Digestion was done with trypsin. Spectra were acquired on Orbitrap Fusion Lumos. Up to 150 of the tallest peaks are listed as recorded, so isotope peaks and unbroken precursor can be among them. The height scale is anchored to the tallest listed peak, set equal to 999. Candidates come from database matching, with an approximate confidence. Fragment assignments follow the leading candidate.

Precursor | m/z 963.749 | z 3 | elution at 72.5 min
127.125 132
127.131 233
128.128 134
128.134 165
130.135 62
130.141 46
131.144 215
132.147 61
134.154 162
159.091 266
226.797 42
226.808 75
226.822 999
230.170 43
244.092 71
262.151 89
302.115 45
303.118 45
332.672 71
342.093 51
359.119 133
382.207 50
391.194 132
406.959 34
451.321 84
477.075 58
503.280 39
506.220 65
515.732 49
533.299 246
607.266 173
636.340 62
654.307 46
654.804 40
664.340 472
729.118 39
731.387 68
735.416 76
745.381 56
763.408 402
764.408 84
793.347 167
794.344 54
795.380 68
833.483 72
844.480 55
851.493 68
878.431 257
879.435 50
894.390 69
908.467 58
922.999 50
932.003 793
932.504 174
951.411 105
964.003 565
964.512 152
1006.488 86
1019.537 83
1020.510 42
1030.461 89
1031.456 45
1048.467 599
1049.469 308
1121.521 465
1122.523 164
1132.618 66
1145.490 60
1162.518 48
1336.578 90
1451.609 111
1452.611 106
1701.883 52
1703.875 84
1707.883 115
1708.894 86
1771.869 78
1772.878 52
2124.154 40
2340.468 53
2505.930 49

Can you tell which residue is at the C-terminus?
The residue is arginine (R).

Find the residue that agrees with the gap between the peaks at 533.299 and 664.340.
gap=131.041; residue=methionine (M); residue mass=131.040

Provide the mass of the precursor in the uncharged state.
The calculation (m/z − 1.00728) × 3 returns 2888.225 Da.

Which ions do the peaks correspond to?
127.125 tag reporter | 127.131 tag reporter | 128.128 tag reporter | 128.134 tag reporter | 130.135 tag reporter | 130.141 tag reporter | 131.144 tag reporter | 132.147 tag reporter | 134.154 tag reporter | 159.091 imm. W | 244.092 internal DQ | 262.151 y(2) | 302.115 internal DW | 359.119 internal DQD | 391.194 y(3) | 506.220 y(4) | 515.732 y(9)-H2O++ | 533.299 b(3) | 607.266 y(5) | 636.340 a(4) | 664.340 b(4) | 735.416 a(5) | 763.408 b(5) | 764.408 b(5) iso1 | 793.347 y(6) | 794.344 y(6) iso1 | 878.431 b(6) | 879.435 b(6) iso1 | 894.390 y(7) | 951.411 y(8) | 1006.488 b(7) | 1030.461 y(9)-H2O | 1031.456 y(9)-H2O iso1 | 1048.467 y(9) | 1049.469 y(9) iso1 | 1121.521 b(8) | 1122.523 b(8) iso1 | 1145.490 y(10)-NH3 | 1162.518 y(10) | 1336.578 y(12) | 1451.609 y(13) | 1452.611 y(13) iso1

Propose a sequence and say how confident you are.
- [TMTpro]-GGNMVDQDWMDSSNPGTWTDESR - 99%

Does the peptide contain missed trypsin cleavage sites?
No missed sites.

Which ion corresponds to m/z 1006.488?
Ion: b(7). m/z: 1006.488. Corresponds to the first 7 residues (GGNMVDQ), charge 1+.